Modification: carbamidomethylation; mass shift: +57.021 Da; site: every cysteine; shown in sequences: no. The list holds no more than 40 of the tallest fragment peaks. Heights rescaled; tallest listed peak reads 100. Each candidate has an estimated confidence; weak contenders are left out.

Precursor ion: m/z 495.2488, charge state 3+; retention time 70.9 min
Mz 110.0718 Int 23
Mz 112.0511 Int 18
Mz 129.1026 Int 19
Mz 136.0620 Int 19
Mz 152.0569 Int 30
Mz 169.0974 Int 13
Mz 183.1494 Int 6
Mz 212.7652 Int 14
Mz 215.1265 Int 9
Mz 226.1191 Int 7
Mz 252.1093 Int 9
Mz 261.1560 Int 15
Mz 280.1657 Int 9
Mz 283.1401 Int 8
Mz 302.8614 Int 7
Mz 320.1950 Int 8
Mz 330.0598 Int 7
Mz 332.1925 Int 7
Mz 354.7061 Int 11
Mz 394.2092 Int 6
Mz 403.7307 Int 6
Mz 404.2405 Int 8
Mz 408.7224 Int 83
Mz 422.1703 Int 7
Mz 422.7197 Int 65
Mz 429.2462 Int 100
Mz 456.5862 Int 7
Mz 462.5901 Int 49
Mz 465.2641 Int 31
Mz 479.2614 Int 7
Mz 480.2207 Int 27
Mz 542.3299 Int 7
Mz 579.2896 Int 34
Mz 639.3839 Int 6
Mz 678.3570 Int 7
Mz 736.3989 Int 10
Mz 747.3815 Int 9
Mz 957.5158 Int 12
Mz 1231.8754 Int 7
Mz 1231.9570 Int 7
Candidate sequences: {"HNLDVVS[Phospho]PIPANK": "99%"}
Explained intensity: 62%
Bond coverage: 9 of 12
Protein match: Rho GTPase-activating protein 5 (ARHGAP5, Q13017)
Protein positions: 759-771
Protein's organism: Homo sapiens
Measured neutral mass: 1482.725 Da
Residues whose order the peaks leave open: H1-N2, L3-D4, N12-K13
Peak assignments: 429.2462 = y4; 422.7197 = b8-H3PO4 2+; 462.5901 = p-H3PO4 3+; 579.2896 = b5; 480.2207 = b4; 110.0718 = imm H; 129.1026 = y1-H2O; 261.1560 = y2; 169.0974 = internal PA; 957.5158 = b9-H3PO4; 354.7061 = y7-H3PO4 2+; 252.1093 = b2; 215.1265 = y4 2+; 747.3815 = b7-H3PO4; 320.1950 = y6 2+; 283.1401 = internal PAN; 404.2405 = y8-H3PO4 2+; 479.2614 = b9-H3PO4 2+; 678.3570 = b6; 332.1925 = y3; 542.3299 = y5; 639.3839 = y6

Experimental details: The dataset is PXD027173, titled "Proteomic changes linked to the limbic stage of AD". The sample under study is from Homo sapiens. Conditions of this sample: material: brain tissue, entorhinal cortex; clinical group: Alzheimer's disease (Braak stage III-IV); extract: Fe(III)-IMAC phosphopeptide enrichment. The protease here was trypsin. Spectra were recorded on Q Exactive HF using HCD fragmentation.